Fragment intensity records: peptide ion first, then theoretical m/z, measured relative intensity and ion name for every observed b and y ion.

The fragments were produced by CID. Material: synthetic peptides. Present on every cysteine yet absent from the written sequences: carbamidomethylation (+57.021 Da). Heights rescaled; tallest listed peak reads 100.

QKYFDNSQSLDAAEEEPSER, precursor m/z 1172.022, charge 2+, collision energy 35
420.224 <1> = b3
488.246 <48> = y4
567.293 <1> = b4
617.289 <23> = y5
666.799 <5> = y12^2+
682.320 <7> = b5
746.332 <20> = y6
875.374 <27> = y7
883.394 <2> = b7
946.411 <29> = y8
962.414 <1> = y17^2+
976.929 <2> = b17^2+
1011.453 <3> = b8
1017.448 <100> = y9
1043.945 <7> = y18^2+
1098.485 <2> = b9
1107.993 <4> = y19^2+
1132.475 <36> = y10
1211.569 <4> = b10
1245.559 <13> = y11
1326.596 <18> = b11
1332.591 <30> = y12
1397.633 <4> = b12
1460.650 <7> = y13
1468.670 <5> = b13
1547.682 <12> = y14
1597.713 <3> = b14
1661.725 <68> = y15
1726.755 <4> = b15
1776.752 <8> = y16
1855.798 <8> = b16
1923.820 <6> = y17

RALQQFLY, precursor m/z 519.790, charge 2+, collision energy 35
182.081 <21> = y1
295.165 <10> = y2
341.230 <2> = b3
372.711 <25> = b6^2+
429.253 <100> = b7^2+
442.234 <4> = y3
469.288 <5> = b4
570.292 <4> = y4
597.347 <9> = b5
698.351 <2> = y5
744.415 <30> = b6
857.499 <58> = b7

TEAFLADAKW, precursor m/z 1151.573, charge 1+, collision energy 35
333.192 <4> = y2
404.229 <23> = y3
449.203 <9> = b4
519.256 <29> = y4
562.287 <22> = b5
590.293 <32> = y5
633.324 <38> = b6
703.377 <32> = y6
748.351 <77> = b7
819.388 <100> = b8
850.446 <23> = y7
921.483 <65> = y8
947.483 <35> = b9
1050.526 <3> = y9

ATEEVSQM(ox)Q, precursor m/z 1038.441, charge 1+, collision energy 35
294.112 <7> = y2
422.170 <12> = y3
431.177 <4> = b4
509.202 <88> = y4
530.246 <23> = b5
608.271 <29> = y5
617.278 <10> = b6
737.313 <10> = y6
745.336 <45> = b7
866.356 <16> = y7
892.372 <100> = b8

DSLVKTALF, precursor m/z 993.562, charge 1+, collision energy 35
316.150 <5> = b3
415.219 <15> = b4
543.314 <6> = b5
579.350 <13> = y5
644.361 <17> = b6
678.419 <6> = y6
715.398 <34> = b7
791.503 <2> = y7
828.483 <100> = b8
878.535 <18> = y8

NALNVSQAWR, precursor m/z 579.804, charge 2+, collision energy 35
175.119 <6> = y1
186.087 <6> = b2
299.171 <31> = b3
361.198 <25> = y2
413.214 <14> = b4
432.235 <19> = y3
487.264 <23> = y8^2+
512.283 <47> = b5
522.783 <4> = y9^2+
560.294 <15> = y4
599.315 <4> = b6
647.326 <100> = y5
727.373 <9> = b7
746.394 <40> = y6
798.410 <15> = b8
860.437 <92> = y7
973.521 <34> = y8
984.490 <21> = b9

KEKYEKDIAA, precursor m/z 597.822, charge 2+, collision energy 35
258.145 <4> = b2
386.240 <4> = b3
389.203 <1> = y4
403.724 <2> = b6^2+
461.237 <4> = b7^2+
469.253 <3> = y8^2+
517.298 <39> = y5
533.774 <4> = y9^2+
549.303 <4> = b4
553.298 <100> = b9^2+
646.341 <1> = y6
678.346 <5> = b5
806.441 <6> = b6
809.404 <6> = y7
921.468 <5> = b7
937.499 <9> = y8
1034.552 <5> = b8
1066.542 <9> = y9

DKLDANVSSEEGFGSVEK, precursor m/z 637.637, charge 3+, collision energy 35
236.624 <3> = b4^2+
244.129 <8> = b2
272.142 <5> = b5^2+
276.155 <8> = y2
333.676 <3> = y6^2+
357.213 <8> = b3
362.187 <8> = y7^2+
375.224 <8> = y3
378.698 <11> = b7^2+
422.214 <19> = b8^2+
426.709 <16> = y8^2+
462.256 <24> = y4
465.730 <8> = b9^2+
472.240 <22> = b4
491.230 <16> = y9^2+
519.277 <49> = y5
530.251 <27> = b10^2+
534.746 <16> = y10^2+
543.277 <19> = b5
578.262 <27> = y11^2+
594.773 <70> = b11^2+
623.283 <68> = b12^2+
627.796 <38> = y12^2+
657.320 <22> = b6
666.346 <38> = y6
684.818 <43> = y13^2+
696.818 <51> = b13^2+
720.336 <92> = y14^2+
723.367 <78> = y7
725.328 <41> = b14^2+
756.389 <100> = b7
768.844 <30> = b15^2+
777.850 <14> = y15^2+
818.378 <32> = b16^2+
834.392 <43> = y16^2+
843.421 <32> = b8
852.410 <35> = y8
882.900 <32> = b17^2+
898.439 <11> = y17^2+
930.453 <11> = b9
981.452 <8> = y9
1059.495 <8> = b10
1068.484 <14> = y10
1155.516 <14> = y11

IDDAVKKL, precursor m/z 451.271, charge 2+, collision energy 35
132.102 <3> = y1
229.118 <42> = b2
244.184 <3> = y4^2+
260.197 <17> = y2
279.702 <5> = y5^2+
337.216 <97> = y6^2+
344.145 <19> = b3
385.724 <23> = b7^2+
388.292 <19> = y3
394.729 <88> = y7^2+
415.182 <13> = b4
487.360 <15> = y4
514.251 <10> = b5
558.397 <26> = y5
642.346 <4> = b6
673.424 <100> = y6
770.441 <23> = b7
788.451 <55> = y7